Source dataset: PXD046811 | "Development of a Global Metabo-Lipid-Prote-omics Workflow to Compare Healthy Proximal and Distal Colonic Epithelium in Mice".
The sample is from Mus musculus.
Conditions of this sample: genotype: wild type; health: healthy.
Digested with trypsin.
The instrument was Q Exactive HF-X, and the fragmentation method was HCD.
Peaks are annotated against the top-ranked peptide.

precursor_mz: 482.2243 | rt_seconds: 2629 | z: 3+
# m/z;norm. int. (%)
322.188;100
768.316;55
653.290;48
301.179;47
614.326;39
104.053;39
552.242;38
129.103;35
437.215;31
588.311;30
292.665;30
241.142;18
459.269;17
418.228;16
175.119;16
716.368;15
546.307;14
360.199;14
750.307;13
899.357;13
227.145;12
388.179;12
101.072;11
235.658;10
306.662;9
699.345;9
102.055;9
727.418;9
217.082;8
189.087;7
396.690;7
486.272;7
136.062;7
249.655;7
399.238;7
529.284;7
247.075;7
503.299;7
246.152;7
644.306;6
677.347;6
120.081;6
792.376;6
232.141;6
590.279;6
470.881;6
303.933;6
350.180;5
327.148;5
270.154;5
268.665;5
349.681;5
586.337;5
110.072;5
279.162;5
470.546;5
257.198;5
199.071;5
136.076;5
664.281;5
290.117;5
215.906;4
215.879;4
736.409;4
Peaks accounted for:
- 322.188: y2
- 768.316: y6
- 653.290: y5
- 104.053: immonium M
- 552.242: y4
- 129.103: b2^2+
- 437.215: y3
- 175.119: y1
- 546.307: b5
- 750.307: y6-H2O
- 899.357: y7
- 388.179: b7-NH3^2+
- 217.082: int(DT)
- 189.087: int(DT-CO)
- 396.690: b7^2+
- 529.284: b5-NH3
- 247.075: int(MD)
- 677.347: b6
- 120.081: immonium F
- 792.376: b7
- 327.148: y5^2+
- 257.198: b2
- 199.071: int(DT-H2O)
- 290.117: int(TGM)
Rank 1: KKTGMMDTDDFR
Confidence: high, 99%
Modified residues: none; Matched intensity: 53%; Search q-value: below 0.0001; Protein match: F-actin cross-linking protein (Actn1, A1BN54); Protein's organism: Mus musculus; Neutral mass: 1443.651 Da; Order taken from the database: T3-M5
Looks chimeric with: RLESQLQEVQGR [z=3] - y2 232.141, y3 360.199, b3 399.238, y4 459.269, y5 588.311, b5 614.326, y6 716.368